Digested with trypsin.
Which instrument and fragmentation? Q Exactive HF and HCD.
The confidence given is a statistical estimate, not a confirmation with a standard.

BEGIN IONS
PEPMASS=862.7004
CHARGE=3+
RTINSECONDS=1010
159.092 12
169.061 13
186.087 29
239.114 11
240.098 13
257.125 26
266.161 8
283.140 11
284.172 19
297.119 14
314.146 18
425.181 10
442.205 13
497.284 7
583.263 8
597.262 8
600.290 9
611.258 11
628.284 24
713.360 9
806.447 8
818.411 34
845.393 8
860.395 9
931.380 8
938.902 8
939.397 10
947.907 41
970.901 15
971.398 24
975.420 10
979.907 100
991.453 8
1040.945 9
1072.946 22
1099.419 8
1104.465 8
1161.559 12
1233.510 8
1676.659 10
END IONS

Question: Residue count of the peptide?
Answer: 22 amino acid residues.

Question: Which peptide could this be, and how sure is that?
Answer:
1. GQQQWPGQGQEEEEDM[Oxidation]SENVHK, probability 99%

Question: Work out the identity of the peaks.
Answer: 159.092 = immonium W, 169.061 = b_2-NH3, 186.087 = b_2, 257.125 = QQ internal, 266.161 = y_2-H2O, 283.140 = PGQ internal, 284.172 = y_2, 297.119 = b_3-NH3, 314.146 = b_3, 425.181 = b_4-NH3, 442.205 = b_4, 497.284 = y_4, 597.262 = PGQGQE internal, 600.290 = a_5, 611.258 = b_5-NH3, 628.284 = b_5, 713.360 = y_6, 860.395 = y_7, 931.380 = y_16(2+), 947.907 = y_17-CH4SO(2+), 970.901 = y_17-H2O(2+), 971.398 = y_17-NH3(2+), 975.420 = y_8, 979.907 = y_17(2+), 1040.945 = y_18-CH4SO(2+), 1072.946 = y_18(2+), 1104.465 = y_9, 1233.510 = y_10, 1676.659 = y_14

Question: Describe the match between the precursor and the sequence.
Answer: Referenced to the computed m/z of 862.6981, the error is +2.7 ppm.

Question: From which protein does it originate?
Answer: Vicilin-like seed storage protein At3g22640 (PAP85, Q9LUJ7), residues 355 to 376 (other genes whose proteins hold it: 1).